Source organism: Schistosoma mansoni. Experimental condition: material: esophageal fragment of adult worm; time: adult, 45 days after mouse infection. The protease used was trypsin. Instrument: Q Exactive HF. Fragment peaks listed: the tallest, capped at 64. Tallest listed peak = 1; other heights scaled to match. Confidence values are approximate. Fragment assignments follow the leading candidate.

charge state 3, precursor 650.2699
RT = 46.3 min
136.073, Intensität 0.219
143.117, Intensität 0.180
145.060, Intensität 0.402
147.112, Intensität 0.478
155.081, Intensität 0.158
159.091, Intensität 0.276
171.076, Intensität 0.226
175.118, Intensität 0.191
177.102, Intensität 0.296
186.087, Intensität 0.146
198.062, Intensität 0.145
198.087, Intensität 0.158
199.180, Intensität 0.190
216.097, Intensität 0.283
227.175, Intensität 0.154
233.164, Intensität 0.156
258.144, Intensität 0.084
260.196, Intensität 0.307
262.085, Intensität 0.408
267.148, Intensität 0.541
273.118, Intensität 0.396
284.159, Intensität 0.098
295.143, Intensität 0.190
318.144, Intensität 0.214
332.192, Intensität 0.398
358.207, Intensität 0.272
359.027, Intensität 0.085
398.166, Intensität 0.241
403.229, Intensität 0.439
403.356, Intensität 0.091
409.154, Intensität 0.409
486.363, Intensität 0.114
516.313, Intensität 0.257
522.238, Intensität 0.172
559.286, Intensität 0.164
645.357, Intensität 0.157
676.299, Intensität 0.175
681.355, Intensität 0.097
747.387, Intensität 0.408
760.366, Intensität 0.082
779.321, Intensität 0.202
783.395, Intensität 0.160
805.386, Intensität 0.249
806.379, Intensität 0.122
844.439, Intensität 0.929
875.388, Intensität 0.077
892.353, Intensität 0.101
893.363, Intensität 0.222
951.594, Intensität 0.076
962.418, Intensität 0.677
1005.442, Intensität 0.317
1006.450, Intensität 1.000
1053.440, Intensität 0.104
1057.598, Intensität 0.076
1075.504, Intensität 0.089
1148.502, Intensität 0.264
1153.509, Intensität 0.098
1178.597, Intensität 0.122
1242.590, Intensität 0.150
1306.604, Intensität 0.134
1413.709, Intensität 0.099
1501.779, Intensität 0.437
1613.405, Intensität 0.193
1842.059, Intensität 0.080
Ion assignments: 147.112: y1 | 332.192: y3 | 403.229: y4 | 516.313: y5 | 645.357: y6 | 805.386: y7 | 262.085: b2 | 409.154: b3 | 522.238: b4 | 258.144: y2-NH3 | 875.388: y8-NH3
Matches:
1) TC(+57.02)FLC(+57.02)TNC(+57.02)SC(+57.02)ELAGQK (prob. 99%)
Mods: carbamidomethylation on C2, carbamidomethylation on C5, carbamidomethylation on C8 and carbamidomethylation on C10
Molecular formula: C77H125N23O28S4
Error: -3.5 ppm
Share of listed intensity explained: 20%
Bonds covered: 9 of 15
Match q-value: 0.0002
Protein: Putative four and A half lim domains (A0A3Q0KNU4)
Protein positions: 192-207
Species: Schistosoma mansoni
Observed mass: 1947.788 Da
Residues whose order the peaks leave open: T1-C2, C5-S9, G14-Q15